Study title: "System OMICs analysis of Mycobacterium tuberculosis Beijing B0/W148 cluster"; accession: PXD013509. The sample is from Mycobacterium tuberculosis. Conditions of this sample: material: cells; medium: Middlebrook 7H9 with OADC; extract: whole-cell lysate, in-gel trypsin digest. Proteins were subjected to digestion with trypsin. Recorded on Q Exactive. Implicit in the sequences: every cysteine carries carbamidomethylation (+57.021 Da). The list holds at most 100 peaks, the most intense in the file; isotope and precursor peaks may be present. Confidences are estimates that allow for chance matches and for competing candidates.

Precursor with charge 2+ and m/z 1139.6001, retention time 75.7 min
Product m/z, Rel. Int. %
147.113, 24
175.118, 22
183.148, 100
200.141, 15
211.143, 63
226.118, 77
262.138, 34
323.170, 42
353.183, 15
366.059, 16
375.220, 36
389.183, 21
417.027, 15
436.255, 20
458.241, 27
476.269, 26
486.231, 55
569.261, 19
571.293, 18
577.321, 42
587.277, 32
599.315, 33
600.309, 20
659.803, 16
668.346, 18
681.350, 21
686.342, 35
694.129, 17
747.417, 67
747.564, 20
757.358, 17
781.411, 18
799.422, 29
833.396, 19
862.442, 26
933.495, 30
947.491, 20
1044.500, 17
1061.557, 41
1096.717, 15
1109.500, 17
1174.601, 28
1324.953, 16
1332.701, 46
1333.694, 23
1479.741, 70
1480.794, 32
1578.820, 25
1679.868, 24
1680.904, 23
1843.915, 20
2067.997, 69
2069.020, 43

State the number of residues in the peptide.
Residues: 21.

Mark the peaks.
147.11 (y1 +K), 262.14 (y2 +D), 375.22 (y3 +L), 476.27 (y4 +T), 577.32 (y5 +T), 747.42 (y7 +GL), 862.44 (y8 +D), 933.50 (y9 +A), 1061.56 (y10 +Q), 1332.70 (y13 +GTI), 1479.74 (y14 +F), 1578.82 (y15 +V), 1679.87 (y16 +T), 211.14 (b2 +LP), 436.26 (b4 +PQ), 599.32 (b5 +Y), 799.42 (b7 +TV), 1044.50 (y10-NH3), 781.41 (b7-H2O), 183.15 (a2), 226.12 (int PQ), 323.17 (int PPQ), 486.23 (int PPQY), 587.28 (int PPQYT), 686.34 (int PPQYTV), 1333.69 (y13+i)

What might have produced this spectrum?
LPPQYTVFGTIQADGLTTLDK
Match probability: 99%
Other contenders: none found

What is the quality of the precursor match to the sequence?
Referenced to the computed m/z of 1139.6019, the error is -1.6 ppm.